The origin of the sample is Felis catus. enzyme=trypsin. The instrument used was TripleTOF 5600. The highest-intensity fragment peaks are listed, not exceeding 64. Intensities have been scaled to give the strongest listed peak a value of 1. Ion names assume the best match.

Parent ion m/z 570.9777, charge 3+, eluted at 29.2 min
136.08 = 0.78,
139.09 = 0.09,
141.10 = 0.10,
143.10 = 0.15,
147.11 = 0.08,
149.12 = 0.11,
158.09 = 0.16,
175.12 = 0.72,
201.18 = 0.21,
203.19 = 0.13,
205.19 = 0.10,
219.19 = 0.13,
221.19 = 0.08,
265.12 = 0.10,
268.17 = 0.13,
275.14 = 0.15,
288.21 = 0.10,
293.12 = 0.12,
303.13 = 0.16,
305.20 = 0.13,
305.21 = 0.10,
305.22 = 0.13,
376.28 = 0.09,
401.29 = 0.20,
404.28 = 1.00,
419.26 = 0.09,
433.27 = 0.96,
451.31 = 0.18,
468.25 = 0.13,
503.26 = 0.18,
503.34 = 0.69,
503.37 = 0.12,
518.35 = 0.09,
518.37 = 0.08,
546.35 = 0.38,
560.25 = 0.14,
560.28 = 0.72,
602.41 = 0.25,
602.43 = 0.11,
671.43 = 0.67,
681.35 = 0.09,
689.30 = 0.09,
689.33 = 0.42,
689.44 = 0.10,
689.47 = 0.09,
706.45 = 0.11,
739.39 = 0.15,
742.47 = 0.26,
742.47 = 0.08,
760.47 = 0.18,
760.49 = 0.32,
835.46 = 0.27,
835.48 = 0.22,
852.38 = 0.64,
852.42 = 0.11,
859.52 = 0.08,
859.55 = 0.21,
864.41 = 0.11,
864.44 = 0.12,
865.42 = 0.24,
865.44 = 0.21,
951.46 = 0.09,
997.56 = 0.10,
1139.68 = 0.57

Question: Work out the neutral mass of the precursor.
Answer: 1709.911 Da, where the mass equals 3 times (m/z − 1.00728).

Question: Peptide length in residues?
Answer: 14 residues long.

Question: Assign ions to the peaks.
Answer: 175.12 y1+ | 503.26 y5+ | 560.28 y6+ | 689.33 y7+ | 852.38 y8+ | 951.46 y9+ | 404.28 b1+ | 503.34 b2+ | 602.41 b3+ | 689.44 b4+ | 760.49 b5+ | 859.55 b6+ | 158.09 y1-NH3+ | 671.43 b4-H2O+ | 742.47 b5-H2O+ | 376.28 a1+ | 136.08 imm(Y) | 305.21 intact tag

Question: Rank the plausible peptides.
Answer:
1) (itraq8)-VVVSAVYEGGAAER: confident

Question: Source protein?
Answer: PDZ domain-containing protein (USH1C, A0ABI7XVH8), residues 536 to 549.